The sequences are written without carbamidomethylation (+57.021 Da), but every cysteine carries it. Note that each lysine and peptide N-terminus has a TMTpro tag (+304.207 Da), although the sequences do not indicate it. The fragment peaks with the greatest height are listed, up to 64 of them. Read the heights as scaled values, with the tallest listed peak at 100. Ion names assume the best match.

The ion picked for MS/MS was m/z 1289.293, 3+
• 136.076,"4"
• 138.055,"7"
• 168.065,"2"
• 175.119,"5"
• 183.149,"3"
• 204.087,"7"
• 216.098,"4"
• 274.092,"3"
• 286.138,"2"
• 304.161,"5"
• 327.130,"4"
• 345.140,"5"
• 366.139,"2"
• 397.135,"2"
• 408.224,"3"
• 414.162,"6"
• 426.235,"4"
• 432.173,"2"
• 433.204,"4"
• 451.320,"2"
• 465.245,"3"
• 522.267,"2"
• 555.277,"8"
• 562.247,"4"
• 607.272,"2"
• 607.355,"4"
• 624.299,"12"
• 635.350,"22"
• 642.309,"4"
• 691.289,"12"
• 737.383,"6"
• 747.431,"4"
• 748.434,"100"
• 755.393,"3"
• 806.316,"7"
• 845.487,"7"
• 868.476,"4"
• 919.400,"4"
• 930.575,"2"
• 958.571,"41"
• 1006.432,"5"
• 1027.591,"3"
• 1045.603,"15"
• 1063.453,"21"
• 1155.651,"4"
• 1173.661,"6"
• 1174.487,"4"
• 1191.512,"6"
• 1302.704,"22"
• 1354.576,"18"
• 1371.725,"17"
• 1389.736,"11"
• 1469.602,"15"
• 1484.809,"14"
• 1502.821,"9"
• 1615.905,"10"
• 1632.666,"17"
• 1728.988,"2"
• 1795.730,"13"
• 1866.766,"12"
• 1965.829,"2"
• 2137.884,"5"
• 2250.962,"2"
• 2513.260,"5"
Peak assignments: 136.076 -> imm. Y, 175.119 -> y1, 216.098 -> int SQ, 286.138 -> int LGD, 304.161 -> y2, 327.130 -> int SQE-H2O, 345.140 -> int SQE, 426.235 -> int PISQ, 432.173 -> int SQES, 433.204 -> y3, 465.245 -> b1, 522.267 -> b2, 555.277 -> int PISQE, 562.247 -> y4, 607.355 -> a3, 635.350 -> b3, 642.309 -> int PISQES, 691.289 -> y5, 748.434 -> b4, 806.316 -> y6, 845.487 -> b5, 919.400 -> y7, 930.575 -> a6, 958.571 -> b6, 1006.432 -> y8, 1027.591 -> b7-H2O, 1045.603 -> b7, 1063.453 -> y9, 1155.651 -> b8-H2O, 1173.661 -> b8, 1174.487 -> y10-NH3, 1191.512 -> y10, 1302.704 -> b9, 1354.576 -> y11, 1371.725 -> b10-H2O, 1389.736 -> b10, 1469.602 -> y12, 1484.809 -> b11-H2O, 1502.821 -> b11, 1615.905 -> b12, 1632.666 -> y13, 1728.988 -> b13, 1795.730 -> y14, 1866.766 -> y15, 1965.829 -> y16, 2137.884 -> y18, 2250.962 -> y19
Sequence: CGILPISQESLILGDVAYYDYQGSLDEEEER
How sure: 99%
Could also be: none in contention
Molecular formula: C163[13C]7H262N38[15N]2O60S
Calculated mass: 3864.8576 Da
Explained intensity: 88%
Cleavages seen: 29 of 30
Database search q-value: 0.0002
Source protein: Gamma-adducin (Add3, Q62847)
Protein positions: 245-275
Precursor neutral mass: 3864.857 Da
Order not shown by the fragments: G14-D15

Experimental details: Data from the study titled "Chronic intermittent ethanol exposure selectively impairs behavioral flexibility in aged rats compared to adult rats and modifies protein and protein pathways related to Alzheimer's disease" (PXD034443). This sample is of Rattus norvegicus origin. Conditions of this sample: material: hippocampus; time: young adult (8 weeks old at start); tmt mix: ethanol gavage and water gavage rats; fraction: 21. Digested with trypsin. The peptides were measured on Q Exactive HF.